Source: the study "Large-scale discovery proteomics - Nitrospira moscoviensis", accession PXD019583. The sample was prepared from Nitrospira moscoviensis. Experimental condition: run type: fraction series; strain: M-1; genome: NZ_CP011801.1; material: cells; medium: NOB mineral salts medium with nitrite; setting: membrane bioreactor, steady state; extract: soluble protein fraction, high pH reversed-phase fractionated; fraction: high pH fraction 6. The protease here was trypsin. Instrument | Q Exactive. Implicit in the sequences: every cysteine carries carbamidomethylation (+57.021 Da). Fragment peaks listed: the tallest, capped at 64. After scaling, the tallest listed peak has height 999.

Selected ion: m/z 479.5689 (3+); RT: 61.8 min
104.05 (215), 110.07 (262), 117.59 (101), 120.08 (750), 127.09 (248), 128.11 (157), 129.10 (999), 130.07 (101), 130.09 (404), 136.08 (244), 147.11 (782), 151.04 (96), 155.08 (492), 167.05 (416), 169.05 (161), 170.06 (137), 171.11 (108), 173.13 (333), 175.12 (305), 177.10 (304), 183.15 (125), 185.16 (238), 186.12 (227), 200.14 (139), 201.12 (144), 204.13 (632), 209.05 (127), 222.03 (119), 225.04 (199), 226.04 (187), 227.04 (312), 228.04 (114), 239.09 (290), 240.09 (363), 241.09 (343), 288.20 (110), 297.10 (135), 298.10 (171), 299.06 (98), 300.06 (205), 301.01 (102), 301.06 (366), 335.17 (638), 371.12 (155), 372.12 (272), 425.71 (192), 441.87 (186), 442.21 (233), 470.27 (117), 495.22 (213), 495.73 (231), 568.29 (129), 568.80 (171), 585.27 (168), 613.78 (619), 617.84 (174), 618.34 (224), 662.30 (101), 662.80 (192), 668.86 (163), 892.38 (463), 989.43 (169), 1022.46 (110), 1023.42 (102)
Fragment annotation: 147.11 y1 +K | 204.13 y2 +G | 335.17 y3 +M | 425.71 y7++ | 1022.46 y9 +GD | 585.27 y10++ +F | 613.78 y11++ +G | 662.30 y12++ +P | 441.87 y12+++ | 129.10 y1-H2O | 130.09 y1-NH3 | 186.12 y2-H2O | 183.15 a2 | 104.05 Imm-M | 120.08 Imm-F | 442.21 y12+++ M+1
Top hit: LPGFGDRPFDMGK
Estimated probability: 99%
Modified residues: none
Matched intensity: 39%
Cleavages seen: 8 of 12
Protein's organism: Nitrospira moscoviensis
Neutral mass: 1435.685 Da
Order not fixed by the main ion series: G5-D6, R7-D10